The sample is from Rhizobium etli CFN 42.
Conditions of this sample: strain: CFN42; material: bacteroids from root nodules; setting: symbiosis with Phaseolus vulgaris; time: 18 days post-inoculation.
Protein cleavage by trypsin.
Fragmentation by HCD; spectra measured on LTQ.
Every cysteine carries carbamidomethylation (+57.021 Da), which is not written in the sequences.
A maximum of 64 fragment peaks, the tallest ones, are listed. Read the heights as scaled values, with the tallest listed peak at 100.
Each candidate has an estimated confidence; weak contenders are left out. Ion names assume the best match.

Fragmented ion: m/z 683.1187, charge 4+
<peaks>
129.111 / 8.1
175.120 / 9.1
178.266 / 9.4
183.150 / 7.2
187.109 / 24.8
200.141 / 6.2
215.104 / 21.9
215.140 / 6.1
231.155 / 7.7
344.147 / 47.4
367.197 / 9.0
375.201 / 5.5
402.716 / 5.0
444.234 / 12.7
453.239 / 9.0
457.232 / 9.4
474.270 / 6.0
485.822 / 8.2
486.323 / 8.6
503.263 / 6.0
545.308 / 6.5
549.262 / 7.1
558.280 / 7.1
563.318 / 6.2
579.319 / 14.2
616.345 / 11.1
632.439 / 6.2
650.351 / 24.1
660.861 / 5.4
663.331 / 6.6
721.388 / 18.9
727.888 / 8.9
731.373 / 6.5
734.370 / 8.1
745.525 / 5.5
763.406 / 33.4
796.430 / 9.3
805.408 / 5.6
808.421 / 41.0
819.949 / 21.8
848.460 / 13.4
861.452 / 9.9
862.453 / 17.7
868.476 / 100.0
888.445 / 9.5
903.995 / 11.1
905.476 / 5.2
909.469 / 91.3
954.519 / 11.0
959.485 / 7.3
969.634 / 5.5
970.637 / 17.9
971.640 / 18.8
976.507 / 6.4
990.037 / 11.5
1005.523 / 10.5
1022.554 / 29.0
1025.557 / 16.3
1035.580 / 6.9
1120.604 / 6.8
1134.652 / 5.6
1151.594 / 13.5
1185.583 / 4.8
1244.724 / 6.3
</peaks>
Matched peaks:
m/z 175.120: y1 +R
m/z 375.201: y3 +AE
m/z 474.270: y4 +V
m/z 545.308: y5 +A
m/z 616.345: y6 +A
m/z 731.373: y7 +D
m/z 959.485: y9 +EV
m/z 1185.583: y11 +PE
m/z 727.888: y13²⁺ +IR
m/z 763.406: y14²⁺ +A
m/z 819.949: y15²⁺ +L
m/z 868.476: y16²⁺ +P
m/z 579.319: y16³⁺
m/z 903.995: y17²⁺ +A
m/z 954.519: y18²⁺ +T
m/z 990.037: y19²⁺ +A
m/z 1025.557: y20²⁺ +A
m/z 549.262: b5-H2O
m/z 663.331: b6-NH3
m/z 734.370: b7-NH3
m/z 367.197: b7-H2O²⁺
m/z 805.408: b8-NH3
m/z 402.716: b8-H2O²⁺
m/z 905.476: b9-H2O
m/z 453.239: b9-H2O²⁺
m/z 976.507: b10-H2O
m/z 200.141: a2
Best hit: QVAMHIAATAPLAIRPEEVDAAVAER
ID confidence: 99%
Modified residues: none; Intensity explained: 39%; Cleavages seen: 16 of 25; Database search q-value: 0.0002; Species: Rhizobium etli; Measured neutral mass: 2728.446 Da
Apparently also in the isolation window: DVEITSASTTSVR, charge 2, m/z 683.35; its peaks: b2 215.104, b3 344.147, b4 457.232, b5 558.280, y5 563.318, y6 650.351, y7 721.388, y8 808.421, y9 909.469, y10 1022.554, y11 1151.594